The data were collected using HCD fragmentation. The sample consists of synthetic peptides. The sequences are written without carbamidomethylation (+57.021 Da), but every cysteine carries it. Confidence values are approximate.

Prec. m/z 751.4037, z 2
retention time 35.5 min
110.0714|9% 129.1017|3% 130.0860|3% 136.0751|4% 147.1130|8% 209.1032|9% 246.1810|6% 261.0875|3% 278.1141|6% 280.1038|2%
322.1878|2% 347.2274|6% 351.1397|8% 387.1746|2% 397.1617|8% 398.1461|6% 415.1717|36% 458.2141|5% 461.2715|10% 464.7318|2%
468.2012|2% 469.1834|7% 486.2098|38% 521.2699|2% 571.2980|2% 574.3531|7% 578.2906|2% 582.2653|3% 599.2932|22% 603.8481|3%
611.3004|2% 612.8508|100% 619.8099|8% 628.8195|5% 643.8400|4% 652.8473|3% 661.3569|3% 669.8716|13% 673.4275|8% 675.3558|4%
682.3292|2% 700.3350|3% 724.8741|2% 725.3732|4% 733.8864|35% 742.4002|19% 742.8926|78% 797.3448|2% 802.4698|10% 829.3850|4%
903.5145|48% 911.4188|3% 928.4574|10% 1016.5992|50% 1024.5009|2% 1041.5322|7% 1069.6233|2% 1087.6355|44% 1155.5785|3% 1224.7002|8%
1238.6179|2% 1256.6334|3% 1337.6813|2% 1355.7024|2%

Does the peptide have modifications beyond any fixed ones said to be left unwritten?
The answer is no.

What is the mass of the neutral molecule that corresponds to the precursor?
That works out to 1500.793 Da: (m/z − 1.00728) × 2.

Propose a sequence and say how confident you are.
YNHAITEVINTVK
Match confidence: 99%

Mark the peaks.
612.8508	y11 2+
742.8926	parent-NH3 2+
1016.5992	y9
903.5145	y8
1087.6355	y10
486.2098	b4
415.1717	b3
599.2932	b5
742.4002	parent-H2O 2+
669.8716	y12 2+
928.4574	b8
461.2715	y4
802.4698	y7
110.0714	immonium H
209.1032	HA internal
1224.7002	y11
619.8099	b11-H2O 2+
397.1617	b3-H2O
673.4275	y6
147.1130	y1
574.3531	y5
1041.5322	b9
469.1834	b4-NH3
398.1461	b3-NH3
246.1810	y2
347.2274	y3
278.1141	b2
628.8195	b11 2+
458.2141	a4
829.3850	b7
136.0751	immonium Y
700.3350	b6
1256.6334	b11
661.3569	y12-NH3 2+
129.1017	y1-H2O
582.2653	b5-NH3
603.8481	y11-H2O 2+
261.0875	b2-NH3
1155.5785	b10
911.4188	b8-NH3
130.0860	y1-NH3
682.3292	b6-H2O
1337.6813	b12-H2O
322.1878	HAI internal
571.2980	a5
1024.5009	b9-NH3
387.1746	a3
468.2012	b4-H2O
578.2906	b10 2+
1238.6179	b11-H2O
1069.6233	y10-H2O
1355.7024	b12
521.2699	b9 2+
464.7318	b8 2+

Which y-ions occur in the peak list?
y1, y2, y3, y4, y5, y6, y7, y8, y9, y10, y11 and y12.

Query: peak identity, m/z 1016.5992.
The signal at m/z 1016.5992 is annotated y9: the last 9 residues (ITEVINTVK), charge 1+.

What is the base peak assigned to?
The m/z 612.8508 peak is y11 2+, meaning the last 11 residues (HAITEVINTVK), charge 2+.

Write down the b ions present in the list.
b2, b3, b4, b5, b6, b7, b8, b9, b10, b11 and b12.